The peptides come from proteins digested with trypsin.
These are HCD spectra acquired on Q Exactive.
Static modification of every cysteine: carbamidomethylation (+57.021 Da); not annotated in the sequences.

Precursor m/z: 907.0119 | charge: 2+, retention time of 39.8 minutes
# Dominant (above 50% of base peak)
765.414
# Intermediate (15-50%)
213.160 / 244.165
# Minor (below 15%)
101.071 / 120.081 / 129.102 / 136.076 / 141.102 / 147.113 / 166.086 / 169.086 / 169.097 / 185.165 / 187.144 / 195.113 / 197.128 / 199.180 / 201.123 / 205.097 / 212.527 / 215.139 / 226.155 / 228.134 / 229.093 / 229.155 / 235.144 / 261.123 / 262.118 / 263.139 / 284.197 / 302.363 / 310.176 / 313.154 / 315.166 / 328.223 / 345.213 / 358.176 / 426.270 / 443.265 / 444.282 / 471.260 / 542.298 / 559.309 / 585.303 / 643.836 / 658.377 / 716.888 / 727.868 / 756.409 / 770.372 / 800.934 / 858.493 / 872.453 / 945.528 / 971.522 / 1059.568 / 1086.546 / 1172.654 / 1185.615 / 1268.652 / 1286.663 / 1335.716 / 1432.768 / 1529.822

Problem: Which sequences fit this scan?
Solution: VLAPPYINSSIVDVTPK
Match confidence: 0.99

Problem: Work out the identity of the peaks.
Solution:
* 765.414 = y(14)^2
* 244.165 = y(2)
* 213.160 = b(2)
* 1432.768 = y(13)
* 185.165 = a(2)
* 1059.568 = y(10)
* 345.213 = y(3)
* 444.282 = y(4)
* 136.076 = imm(Y)
* 141.102 = int. AP-28
* 169.097 = int. AP
* 129.102 = y(1)-18
* 1529.822 = y(14)
* 284.197 = b(3)
* 471.260 = int. PPYI
* 716.888 = y(13)^2
* 226.155 = y(2)-18
* 756.409 = y(14)-18^2
* 1172.654 = y(11)
* 358.176 = int. PPY
* 147.113 = y(1)
* 201.123 = int. SI
* 261.123 = int. PY
* 559.309 = y(5)
* 945.528 = y(9)
* 426.270 = y(4)-18
* 315.166 = int. INS
* 1335.716 = y(12)
* 658.377 = y(6)
* 585.303 = int. PPYIN
* 228.134 = int. IN
* 858.493 = y(8)
* 195.113 = int. PP
* 800.934 = y(15)^2

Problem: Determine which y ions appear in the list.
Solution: y1, y2, y3, y4, y5, y6, y8, y9, y10, y11, y12, y13, y14 and y15.

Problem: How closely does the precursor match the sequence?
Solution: Calculated m/z 907.0089 implies an error of +3.3 ppm.

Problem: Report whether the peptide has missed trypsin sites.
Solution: None were missed.

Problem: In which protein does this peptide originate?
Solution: Pilus assembly protein FimV (JBJ86_02165, A0AAN5PFT1), residues 271 to 287.